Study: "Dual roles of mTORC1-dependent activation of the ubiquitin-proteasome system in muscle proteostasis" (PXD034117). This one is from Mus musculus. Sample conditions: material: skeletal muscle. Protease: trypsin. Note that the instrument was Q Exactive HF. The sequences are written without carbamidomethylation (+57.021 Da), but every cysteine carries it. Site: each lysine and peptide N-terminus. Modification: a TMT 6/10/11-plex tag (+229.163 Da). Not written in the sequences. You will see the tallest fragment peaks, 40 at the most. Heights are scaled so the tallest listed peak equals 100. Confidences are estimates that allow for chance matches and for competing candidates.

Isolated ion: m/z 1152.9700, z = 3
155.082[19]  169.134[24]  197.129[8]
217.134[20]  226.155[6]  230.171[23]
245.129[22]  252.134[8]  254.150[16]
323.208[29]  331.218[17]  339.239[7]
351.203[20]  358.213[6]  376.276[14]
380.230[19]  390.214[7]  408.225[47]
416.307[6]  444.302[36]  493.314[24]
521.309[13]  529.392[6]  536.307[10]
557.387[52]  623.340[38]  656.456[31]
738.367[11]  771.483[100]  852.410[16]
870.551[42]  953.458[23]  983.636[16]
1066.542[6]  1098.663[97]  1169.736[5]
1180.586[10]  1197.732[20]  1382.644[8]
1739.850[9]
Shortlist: {"TIIVDVLDVPGPVGIPFLSDNLTNDSCK": 0.99}
Mods: only the fixed ones
Monoisotopic mass: 3455.8628 Da
Precursor mass error: +7.3 ppm
Backbone bonds with an ion: 19 of 27
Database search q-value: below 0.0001
From protein: Titin (Ttn, A2ASS6)
Protein positions: 18396-18423
Annotation: 376.276 -> y1 | 536.307 -> y2 | 623.340 -> y3 | 738.367 -> y4 | 852.410 -> y5 | 953.458 -> y6 | 1066.542 -> y7 | 1180.586 -> y8 | 1382.644 -> y10 | 1739.850 -> y13 | 331.218 -> b1 | 444.302 -> b2 | 557.387 -> b3 | 656.456 -> b4 | 771.483 -> b5 | 870.551 -> b6 | 983.636 -> b7 | 1098.663 -> b8 | 1197.732 -> b9 | 416.307 -> a2 | 529.392 -> a3 | 1169.736 -> a9 | 155.082 -> int(PG) | 169.134 -> int(VP-CO) | 197.129 -> int(VP) | 217.134 -> int(PF-CO) | 245.129 -> int(PF) | 252.134 -> int(PGP) | 254.150 -> int(VPG) | 351.203 -> int(VPGP) | 358.213 -> int(IPF) | 408.225 -> int(PGPVG) | 521.309 -> int(PGPVGI) | 230.171 -> whole tag